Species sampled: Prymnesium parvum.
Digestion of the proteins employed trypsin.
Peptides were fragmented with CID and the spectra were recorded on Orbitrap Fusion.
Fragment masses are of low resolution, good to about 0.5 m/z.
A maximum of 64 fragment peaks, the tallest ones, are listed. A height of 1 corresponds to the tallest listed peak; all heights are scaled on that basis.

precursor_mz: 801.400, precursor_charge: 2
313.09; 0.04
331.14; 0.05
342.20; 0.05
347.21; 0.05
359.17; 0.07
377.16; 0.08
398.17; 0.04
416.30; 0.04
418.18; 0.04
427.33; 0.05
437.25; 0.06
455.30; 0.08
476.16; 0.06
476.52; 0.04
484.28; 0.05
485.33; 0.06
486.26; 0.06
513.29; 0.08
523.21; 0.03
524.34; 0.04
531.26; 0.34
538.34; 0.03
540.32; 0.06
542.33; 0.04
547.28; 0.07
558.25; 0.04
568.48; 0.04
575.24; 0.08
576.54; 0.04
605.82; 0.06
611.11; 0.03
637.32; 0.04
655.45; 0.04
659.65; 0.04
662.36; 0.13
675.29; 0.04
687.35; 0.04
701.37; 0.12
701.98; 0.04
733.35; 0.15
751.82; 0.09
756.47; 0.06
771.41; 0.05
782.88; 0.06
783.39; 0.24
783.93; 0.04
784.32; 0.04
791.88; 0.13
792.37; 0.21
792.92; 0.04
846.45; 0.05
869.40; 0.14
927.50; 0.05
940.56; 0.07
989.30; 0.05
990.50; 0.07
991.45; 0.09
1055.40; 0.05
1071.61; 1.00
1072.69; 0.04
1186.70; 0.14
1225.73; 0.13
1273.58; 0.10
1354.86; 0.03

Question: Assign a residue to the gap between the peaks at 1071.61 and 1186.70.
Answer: Here the gap is 115.09, a match for aspartate (D) with its residue mass of 115.03.

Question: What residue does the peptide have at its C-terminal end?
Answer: Lysine, written K.

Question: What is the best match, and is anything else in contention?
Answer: LSQSDPQLADAVETK, 99%

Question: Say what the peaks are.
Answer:
- 359.17: y3-H2O
- 377.16: y3
- 398.17: b4-H2O
- 416.30: b4
- 476.16: y4
- 513.29: b5-H2O
- 531.26: b5
- 547.28: y5
- 637.32: y12^2+
- 662.36: y6
- 701.37: y13^2+
- 733.35: y7
- 756.47: b7
- 792.37: precursor-H2O^2+
- 846.45: y8
- 869.40: b8
- 940.56: b9
- 1055.40: b10
- 1071.61: y10
- 1072.69: y10 13C
- 1186.70: y11
- 1225.73: b12
- 1273.58: y12
- 1354.86: b13

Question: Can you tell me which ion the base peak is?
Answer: m/z 1071.61 = y10; the last 10 residues (PQLADAVETK), charge 1+.

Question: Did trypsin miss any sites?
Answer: The peptide contains none.

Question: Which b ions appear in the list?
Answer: b4, b5, b7, b8, b9, b10, b12 and b13.